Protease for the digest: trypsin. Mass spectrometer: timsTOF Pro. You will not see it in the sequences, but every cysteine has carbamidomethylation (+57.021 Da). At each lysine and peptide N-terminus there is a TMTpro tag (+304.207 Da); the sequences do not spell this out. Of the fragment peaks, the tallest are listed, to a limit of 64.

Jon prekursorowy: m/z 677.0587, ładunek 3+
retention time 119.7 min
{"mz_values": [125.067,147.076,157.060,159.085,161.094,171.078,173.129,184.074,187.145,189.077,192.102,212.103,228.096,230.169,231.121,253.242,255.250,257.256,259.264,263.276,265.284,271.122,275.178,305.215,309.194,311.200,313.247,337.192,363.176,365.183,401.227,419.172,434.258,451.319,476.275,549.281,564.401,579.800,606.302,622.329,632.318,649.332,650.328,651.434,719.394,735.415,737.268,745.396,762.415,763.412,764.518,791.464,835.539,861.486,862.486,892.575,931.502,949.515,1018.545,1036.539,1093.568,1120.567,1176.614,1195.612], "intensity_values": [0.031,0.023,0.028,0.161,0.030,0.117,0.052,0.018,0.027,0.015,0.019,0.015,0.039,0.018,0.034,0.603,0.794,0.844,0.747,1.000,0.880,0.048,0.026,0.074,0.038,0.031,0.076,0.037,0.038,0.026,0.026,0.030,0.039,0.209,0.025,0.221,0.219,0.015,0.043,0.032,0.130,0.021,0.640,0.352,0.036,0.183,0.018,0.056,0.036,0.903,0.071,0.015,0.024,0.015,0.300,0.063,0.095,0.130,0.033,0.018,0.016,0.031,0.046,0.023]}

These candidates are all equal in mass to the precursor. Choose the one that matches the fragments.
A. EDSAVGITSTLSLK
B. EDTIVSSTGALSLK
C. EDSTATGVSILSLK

Chosen: B (EDTIVSSTGALSLK). The b and y ion matches total 6 for A, 12 for B and 6 for C.

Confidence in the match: 99%
Annotated peaks: 305.215 cleaved tag | 434.258 b1 | 451.319 y1 | 549.281 b2 | 564.401 y2 | 622.329 a3 | 632.318 b3-H2O | 650.328 b3 | 651.434 y3 | 735.415 a4 | 745.396 b4-H2O | 763.412 b4 | 764.518 y4 | 862.486 b5 | 892.575 y6 | 931.502 b6-H2O | 949.515 b6 | 1018.545 b7-H2O | 1036.539 b7 | 1176.614 b9-H2O